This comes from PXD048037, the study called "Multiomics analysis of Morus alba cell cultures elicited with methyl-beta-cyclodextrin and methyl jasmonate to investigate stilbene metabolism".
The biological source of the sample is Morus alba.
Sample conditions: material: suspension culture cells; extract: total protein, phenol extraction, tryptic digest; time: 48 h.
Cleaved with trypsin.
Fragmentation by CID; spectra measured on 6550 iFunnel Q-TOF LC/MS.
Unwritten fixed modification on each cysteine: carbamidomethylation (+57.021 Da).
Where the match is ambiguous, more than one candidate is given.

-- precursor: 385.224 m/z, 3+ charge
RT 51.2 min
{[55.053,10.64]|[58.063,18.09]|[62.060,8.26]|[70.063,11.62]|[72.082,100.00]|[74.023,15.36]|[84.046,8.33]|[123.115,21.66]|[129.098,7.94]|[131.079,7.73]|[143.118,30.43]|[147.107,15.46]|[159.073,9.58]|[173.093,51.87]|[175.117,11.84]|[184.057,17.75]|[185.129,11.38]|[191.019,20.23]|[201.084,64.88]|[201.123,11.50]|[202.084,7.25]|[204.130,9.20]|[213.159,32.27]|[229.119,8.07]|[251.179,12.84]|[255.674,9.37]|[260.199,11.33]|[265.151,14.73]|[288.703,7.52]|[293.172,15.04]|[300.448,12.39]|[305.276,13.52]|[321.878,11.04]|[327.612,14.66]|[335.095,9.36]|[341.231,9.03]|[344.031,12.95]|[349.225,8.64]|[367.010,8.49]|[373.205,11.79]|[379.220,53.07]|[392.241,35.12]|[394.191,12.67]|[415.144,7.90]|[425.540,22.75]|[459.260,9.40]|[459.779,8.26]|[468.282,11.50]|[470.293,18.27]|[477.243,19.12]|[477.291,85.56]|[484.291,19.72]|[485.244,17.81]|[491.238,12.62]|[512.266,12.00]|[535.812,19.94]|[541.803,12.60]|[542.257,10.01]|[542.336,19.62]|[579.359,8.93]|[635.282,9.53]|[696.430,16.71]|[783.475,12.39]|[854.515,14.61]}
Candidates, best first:
1. AEVASVLSHLK, 99%
Modified residues: none | Calculated monoisotopic mass: 1152.6503 Da | Intensity explained: 48% | Protein match: Uncharacterized protein (L484_002346, W9RR71) | Location: 196-206 | Observed mass: 1152.650 Da
Ions assigned: 72.082 (immonium V); 477.291 (y9(2+)); 201.084 (b2); 379.220 (precursor-H2O(3+)); 173.093 (a2); 392.241 (y7(2+)); 213.159 (VL internal); 484.291 (y4); 696.430 (y6); 854.515 (y8); 541.803 (y10(2+)); 783.475 (y7); 201.123 (LS internal); 468.282 (y9-H2O(2+)); 260.199 (y2); 579.359 (y5-H2O); 84.046 (immonium E-H2O); 229.119 (EV internal)